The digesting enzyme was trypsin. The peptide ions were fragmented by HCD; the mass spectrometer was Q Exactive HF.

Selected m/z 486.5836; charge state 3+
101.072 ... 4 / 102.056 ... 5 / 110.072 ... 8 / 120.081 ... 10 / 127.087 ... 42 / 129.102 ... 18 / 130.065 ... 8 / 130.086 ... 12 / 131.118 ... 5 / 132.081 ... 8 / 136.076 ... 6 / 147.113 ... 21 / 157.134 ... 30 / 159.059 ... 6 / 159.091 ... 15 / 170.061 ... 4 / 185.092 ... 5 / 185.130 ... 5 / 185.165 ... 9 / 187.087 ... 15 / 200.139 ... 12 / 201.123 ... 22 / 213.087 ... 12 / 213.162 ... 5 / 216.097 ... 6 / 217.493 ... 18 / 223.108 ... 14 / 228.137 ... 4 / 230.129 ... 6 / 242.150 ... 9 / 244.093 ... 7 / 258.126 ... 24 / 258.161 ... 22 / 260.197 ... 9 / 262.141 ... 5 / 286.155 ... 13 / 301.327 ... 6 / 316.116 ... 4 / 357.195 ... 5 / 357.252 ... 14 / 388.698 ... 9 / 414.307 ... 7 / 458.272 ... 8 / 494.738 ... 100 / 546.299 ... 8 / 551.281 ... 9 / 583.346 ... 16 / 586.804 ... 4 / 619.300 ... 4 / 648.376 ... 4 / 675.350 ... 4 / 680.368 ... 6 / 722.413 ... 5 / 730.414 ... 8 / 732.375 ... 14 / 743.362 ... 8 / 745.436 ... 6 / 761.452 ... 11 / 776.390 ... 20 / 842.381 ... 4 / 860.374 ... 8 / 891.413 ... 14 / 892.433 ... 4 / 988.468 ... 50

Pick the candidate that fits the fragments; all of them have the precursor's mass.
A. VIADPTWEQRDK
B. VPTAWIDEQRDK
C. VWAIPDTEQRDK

C = VWAIPDTEQRDK. Matched ions (b and y): 5 for A, 4 for B and 13 for C.

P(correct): 0.99
Peak identities: 101.072: Q immonium, 102.056: E immonium, 129.102: y1-H2O, 130.086: y1-NH3, 147.113: y1, 159.091: W immonium, 258.161: a2, 262.141: y2, 286.155: b2, 357.195: b3, 388.698: y6++, 494.738: y8++, 546.299: y4, 551.281: y9++, 586.804: y10++, 675.350: y5, 776.390: y6, 891.413: y7, 988.468: y8